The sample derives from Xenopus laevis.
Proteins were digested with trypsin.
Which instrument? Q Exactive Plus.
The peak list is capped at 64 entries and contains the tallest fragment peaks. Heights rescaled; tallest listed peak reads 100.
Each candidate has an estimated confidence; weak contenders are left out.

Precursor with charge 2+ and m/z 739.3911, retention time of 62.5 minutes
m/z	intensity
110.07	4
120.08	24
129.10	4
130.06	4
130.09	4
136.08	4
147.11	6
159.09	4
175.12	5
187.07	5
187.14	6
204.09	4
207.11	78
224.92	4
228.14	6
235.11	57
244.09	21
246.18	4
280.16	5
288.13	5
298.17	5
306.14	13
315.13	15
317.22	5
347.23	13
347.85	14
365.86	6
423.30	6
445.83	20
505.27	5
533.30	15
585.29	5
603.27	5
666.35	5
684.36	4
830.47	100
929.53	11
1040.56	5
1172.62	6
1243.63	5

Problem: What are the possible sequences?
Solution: SFADQVPSLWTVK
Chance of being right: 0.99
Lower-ranked matches: none found

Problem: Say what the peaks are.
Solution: 147.11 [y1], 246.18 [y2], 347.23 [y3], 533.30 [y4], 830.47 [y7], 929.53 [y8], 1172.62 [y10], 235.11 [b2], 306.14 [b3], 129.10 [y1-18], 130.09 [y1-17], 1040.56 [y9-17], 288.13 [b3-18], 207.11 [a2], 187.07 [internal AD], 244.09 [internal DQ], 280.16 [internal PSL-18], 298.17 [internal PSL], 315.13 [internal ADQ], 684.36 [internal PSLWTV], 120.08 [immonium F], 159.09 [immonium W]